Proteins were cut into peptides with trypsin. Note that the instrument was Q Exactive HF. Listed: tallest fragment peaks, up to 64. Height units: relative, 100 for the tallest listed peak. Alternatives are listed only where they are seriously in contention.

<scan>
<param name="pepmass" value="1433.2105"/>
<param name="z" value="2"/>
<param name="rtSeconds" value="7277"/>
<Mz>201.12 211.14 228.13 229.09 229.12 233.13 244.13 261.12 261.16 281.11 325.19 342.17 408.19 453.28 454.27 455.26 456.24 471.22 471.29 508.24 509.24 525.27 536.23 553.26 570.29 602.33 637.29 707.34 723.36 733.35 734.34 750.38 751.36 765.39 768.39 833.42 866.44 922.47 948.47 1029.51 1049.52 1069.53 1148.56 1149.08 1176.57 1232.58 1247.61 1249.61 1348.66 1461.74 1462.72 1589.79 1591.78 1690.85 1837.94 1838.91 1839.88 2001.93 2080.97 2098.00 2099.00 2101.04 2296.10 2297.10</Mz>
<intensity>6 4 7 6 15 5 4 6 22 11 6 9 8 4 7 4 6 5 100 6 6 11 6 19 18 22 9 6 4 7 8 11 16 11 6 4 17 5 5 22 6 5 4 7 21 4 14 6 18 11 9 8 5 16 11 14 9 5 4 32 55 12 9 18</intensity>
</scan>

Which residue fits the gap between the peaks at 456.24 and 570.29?
A residue mass of 114.04, that of asparagine (N), matches the observed gap of 114.05.

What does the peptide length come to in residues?
24 amino acid residues.

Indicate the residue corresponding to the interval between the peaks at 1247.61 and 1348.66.
That is a gap of 101.05, so it matches threonine (T) (residue mass 101.05).

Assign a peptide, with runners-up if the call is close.
VELNNPTPYFTQLTAFYTYMPINK, confident

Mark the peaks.
- y2, 261.16
- y4, 471.29
- y5, 602.33
- y6, 765.39
- y7, 866.44
- y8, 1029.51
- y9, 1176.57
- y10, 1247.61
- y11, 1348.66
- y12, 1461.74
- y13, 1589.79
- y14, 1690.85
- y17++, 1049.52
- y19++, 1148.56
- b2, 229.12
- b4, 456.24
- b5, 570.29
- b7, 768.39
- b18, 2101.04
- y2-NH3, 244.13
- y4-H2O, 453.28
- y4-NH3, 454.27
- b5-NH3, 553.26
- b7-H2O, 750.38
- b7-NH3, 751.36
- a2, 201.12
- PI internal, 211.14
- LN internal, 228.13
- NN internal, 229.09
- PY-CO internal, 233.13
- PY internal, 261.12
- PIN internal, 325.19
- PYF internal, 408.19
- TPYF internal, 509.24
- PYFTQ internal, 637.29
- PTPYFT internal, 707.34

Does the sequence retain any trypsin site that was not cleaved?
No.

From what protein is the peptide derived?
Oligopeptide ABC transporter (Binding lipoprotein) (BATR1942_03350, A0ABM5LUU7), residues 172 to 195.